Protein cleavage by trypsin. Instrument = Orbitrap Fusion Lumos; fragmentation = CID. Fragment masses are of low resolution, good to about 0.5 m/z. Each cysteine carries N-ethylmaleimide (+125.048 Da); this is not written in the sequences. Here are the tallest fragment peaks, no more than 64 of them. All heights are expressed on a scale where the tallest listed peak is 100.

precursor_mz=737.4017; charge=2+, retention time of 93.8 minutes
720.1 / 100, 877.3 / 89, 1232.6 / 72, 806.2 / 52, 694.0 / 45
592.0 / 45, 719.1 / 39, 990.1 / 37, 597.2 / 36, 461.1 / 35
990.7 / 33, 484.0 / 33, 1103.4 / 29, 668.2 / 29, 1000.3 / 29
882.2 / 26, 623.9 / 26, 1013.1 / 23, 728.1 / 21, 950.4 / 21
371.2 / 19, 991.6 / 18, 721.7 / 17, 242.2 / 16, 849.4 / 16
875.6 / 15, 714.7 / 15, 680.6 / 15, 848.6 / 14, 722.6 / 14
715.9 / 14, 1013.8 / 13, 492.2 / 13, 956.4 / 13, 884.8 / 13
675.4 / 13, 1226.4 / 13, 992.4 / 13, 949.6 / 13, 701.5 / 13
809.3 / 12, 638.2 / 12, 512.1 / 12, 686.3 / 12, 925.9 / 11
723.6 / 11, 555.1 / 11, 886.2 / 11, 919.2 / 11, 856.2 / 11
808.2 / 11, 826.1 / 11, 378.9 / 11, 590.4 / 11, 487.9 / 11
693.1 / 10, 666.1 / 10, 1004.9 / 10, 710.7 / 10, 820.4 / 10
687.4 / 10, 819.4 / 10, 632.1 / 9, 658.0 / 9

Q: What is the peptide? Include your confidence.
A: LQEIIADVMNVTK [confident, 99%]

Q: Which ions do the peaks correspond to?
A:
y(4)	461.1
y(5)	592.0
y(7)	806.2
y(8)	877.3
y(9)	990.1
y(10)	1103.4
y(11)	1232.6
b(3)	371.2
b(4)	484.0
b(5)	597.2
b(6)	668.2
b(8)	882.2
b(11)	1226.4
precursor-H2O 2+	728.1

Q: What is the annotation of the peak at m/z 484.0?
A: The ion b(4) gives the peak at m/z 484.0; it corresponds to the first 4 residues (LQEI), charge 1+.

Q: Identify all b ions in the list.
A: b3, b4, b5, b6, b8 and b11.

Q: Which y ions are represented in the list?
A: y4, y5, y7, y8, y9, y10 and y11.